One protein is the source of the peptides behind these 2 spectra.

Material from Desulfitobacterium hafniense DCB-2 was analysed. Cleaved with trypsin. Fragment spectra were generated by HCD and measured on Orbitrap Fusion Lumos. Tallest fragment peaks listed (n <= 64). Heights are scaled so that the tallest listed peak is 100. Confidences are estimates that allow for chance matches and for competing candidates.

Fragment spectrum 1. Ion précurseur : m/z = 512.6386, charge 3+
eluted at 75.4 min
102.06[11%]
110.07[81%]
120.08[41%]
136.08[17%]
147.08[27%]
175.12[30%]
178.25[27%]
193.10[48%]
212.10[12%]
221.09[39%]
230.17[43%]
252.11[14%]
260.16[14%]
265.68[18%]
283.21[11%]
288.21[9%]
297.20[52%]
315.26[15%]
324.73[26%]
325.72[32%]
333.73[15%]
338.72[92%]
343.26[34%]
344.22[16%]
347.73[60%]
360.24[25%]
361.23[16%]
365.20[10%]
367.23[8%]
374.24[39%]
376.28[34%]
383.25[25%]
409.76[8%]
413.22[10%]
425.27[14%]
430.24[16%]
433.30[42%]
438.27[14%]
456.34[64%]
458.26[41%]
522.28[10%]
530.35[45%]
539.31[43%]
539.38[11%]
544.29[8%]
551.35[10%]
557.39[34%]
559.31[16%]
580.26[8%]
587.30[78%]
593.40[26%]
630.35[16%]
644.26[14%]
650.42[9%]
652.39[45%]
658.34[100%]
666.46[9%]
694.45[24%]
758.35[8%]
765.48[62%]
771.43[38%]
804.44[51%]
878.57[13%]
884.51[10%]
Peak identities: y1+ (175.12), y2+ (288.21), y3+ (425.27), y4+ (539.31), y5+ (652.39), y6+ (765.48), y7+ (878.57), b1+ (344.22), b2+ (458.26), b3+ (587.30), b4+ (658.34), b5+ (771.43), b6+ (884.51), y4-NH3+ (522.28), a3+ (559.31), a4+ (630.35), int. INH (365.20), E immonium (102.06), H immonium (110.07), intact tag (230.17)
Rank 1: [TMT6plex]-NNEAILINHLR - 0.99

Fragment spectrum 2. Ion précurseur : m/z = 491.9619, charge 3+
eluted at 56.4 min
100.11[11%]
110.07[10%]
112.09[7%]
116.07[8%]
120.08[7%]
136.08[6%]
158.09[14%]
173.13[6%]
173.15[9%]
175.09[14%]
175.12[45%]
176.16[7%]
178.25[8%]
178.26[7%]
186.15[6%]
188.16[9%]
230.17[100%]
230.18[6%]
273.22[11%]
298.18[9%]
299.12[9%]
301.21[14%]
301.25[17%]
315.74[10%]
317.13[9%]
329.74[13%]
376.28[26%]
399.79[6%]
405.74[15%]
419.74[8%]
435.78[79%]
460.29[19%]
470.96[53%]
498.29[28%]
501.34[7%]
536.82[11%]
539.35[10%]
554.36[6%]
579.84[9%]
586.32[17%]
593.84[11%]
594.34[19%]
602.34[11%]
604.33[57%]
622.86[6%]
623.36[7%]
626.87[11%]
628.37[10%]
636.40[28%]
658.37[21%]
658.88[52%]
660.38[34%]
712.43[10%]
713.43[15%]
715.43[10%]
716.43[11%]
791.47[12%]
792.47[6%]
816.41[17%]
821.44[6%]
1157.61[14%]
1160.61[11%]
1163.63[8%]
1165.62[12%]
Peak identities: y1+ (175.12), y4+ (604.33), y6+ (816.41), b1+ (301.21), b2++ (329.74), b4++ (435.78), b5++ (536.82), b6++ (593.84), y1-NH3+ (158.09), y4-H2O+ (586.32), a1+ (273.22), R-NH3 immonium (112.09), intact tag (230.17)
Rank 1: [TMT6plex]-AK[TMT6plex]PDW[Oxidation]NIR - 0.90

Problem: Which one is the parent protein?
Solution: Histone deacetylase superfamily (Dhaf_2733, B8FWE7).

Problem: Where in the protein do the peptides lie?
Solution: NNEAILINHLR (123-133), AKPDWNIR (326-333).

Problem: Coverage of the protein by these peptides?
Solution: The protein has 441 residues and they cover 19 of them (4%).